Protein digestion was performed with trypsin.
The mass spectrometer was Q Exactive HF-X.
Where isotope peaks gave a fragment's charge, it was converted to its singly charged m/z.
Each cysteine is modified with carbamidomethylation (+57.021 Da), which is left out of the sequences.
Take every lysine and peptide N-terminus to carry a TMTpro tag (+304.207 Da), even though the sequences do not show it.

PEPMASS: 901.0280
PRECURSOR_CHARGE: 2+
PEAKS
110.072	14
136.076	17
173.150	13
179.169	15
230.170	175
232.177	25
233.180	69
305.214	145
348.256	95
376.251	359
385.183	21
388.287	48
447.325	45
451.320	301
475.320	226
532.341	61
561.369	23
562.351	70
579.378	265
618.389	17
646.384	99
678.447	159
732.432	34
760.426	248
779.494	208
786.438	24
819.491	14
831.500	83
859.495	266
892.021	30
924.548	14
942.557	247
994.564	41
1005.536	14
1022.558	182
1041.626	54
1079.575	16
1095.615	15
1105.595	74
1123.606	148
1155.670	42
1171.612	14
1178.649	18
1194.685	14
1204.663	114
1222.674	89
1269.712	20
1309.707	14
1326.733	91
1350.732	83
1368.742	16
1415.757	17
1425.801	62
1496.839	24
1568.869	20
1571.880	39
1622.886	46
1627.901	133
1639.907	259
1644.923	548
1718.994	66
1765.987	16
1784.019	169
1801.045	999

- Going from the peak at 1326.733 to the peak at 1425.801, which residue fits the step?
  A residue mass of 99.068, that of valine (V), matches the observed gap of 99.068.

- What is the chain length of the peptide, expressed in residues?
  Residue count: 11.

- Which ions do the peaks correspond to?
  immonium Y = 136.076, whole tag = 305.214, a1 = 348.256, b1 = 376.251, VGNN internal = 385.183, a2 = 447.325, y1 = 451.320, b2 = 475.320, b3 = 532.341, y2-H2O = 561.369, y2-NH3 = 562.351, y2 = 579.378, a4 = 618.389, b4 = 646.384, y3 = 678.447, a5 = 732.432, b5 = 760.426, y4 = 779.494, a6 = 831.500, b6 = 859.495, p-H2O 2+ = 892.021, y5-H2O = 924.548, y5 = 942.557, a7 = 994.564, b7-NH3 = 1005.536, b7 = 1022.558, y6 = 1041.626, a8 = 1095.615, b8-H2O = 1105.595, b8 = 1123.606, y7 = 1155.670, a9 = 1194.685, b9-H2O = 1204.663, b9 = 1222.674, y8 = 1269.712, y9-NH3 = 1309.707, y9 = 1326.733, b10 = 1350.732, y10 = 1425.801, p = 1801.045

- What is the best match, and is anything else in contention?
  AVGNNVYTVQK (prob. 99%)

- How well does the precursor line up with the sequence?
  Against the calculated m/z of 901.0268, the error is +1.3 ppm.